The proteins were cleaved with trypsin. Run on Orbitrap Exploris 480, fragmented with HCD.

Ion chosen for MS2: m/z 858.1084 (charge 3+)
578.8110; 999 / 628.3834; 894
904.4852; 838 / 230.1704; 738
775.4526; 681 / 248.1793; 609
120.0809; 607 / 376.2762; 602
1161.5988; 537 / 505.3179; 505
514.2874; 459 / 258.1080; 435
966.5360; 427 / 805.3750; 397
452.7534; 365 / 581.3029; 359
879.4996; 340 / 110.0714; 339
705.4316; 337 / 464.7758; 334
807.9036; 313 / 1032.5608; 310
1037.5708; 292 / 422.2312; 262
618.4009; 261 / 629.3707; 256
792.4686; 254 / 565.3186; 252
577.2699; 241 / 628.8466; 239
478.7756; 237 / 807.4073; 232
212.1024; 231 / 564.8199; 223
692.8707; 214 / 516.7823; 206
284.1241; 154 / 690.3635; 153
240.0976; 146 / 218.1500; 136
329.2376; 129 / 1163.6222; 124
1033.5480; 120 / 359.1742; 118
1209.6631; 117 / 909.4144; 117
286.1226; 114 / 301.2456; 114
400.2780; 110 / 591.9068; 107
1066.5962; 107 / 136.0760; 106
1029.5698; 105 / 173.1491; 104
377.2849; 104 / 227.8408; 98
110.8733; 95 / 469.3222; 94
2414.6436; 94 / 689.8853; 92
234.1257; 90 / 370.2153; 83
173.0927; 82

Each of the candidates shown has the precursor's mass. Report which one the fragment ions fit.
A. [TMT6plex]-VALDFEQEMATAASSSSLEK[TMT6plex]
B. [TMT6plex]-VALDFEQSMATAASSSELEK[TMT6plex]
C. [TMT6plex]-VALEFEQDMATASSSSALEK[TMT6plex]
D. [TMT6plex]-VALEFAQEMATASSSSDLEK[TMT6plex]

Answer: A
Series b and y, matched ions: 16 for A, 9 for B, 8 for C and 5 for D.

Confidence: high
Explained peaks:
- y1+, 376.2762
- y2+, 505.3179
- y3+, 618.4009
- y4+, 705.4316
- y5+, 792.4686
- y6+, 879.4996
- y7+, 966.5360
- y8+, 1037.5708
- y10+, 1209.6631
- b1+, 329.2376
- b2+, 400.2780
- b4+, 628.3834
- b5+, 775.4526
- b6+, 904.4852
- b7+, 1032.5608
- b8+, 1161.5988
- a1+, 301.2456
- internal-AT, 173.0927
- internal-EQ-H2O, 240.0976
- internal-EQ, 258.1080
- immonium F, 120.0809
- tag ion, 230.1704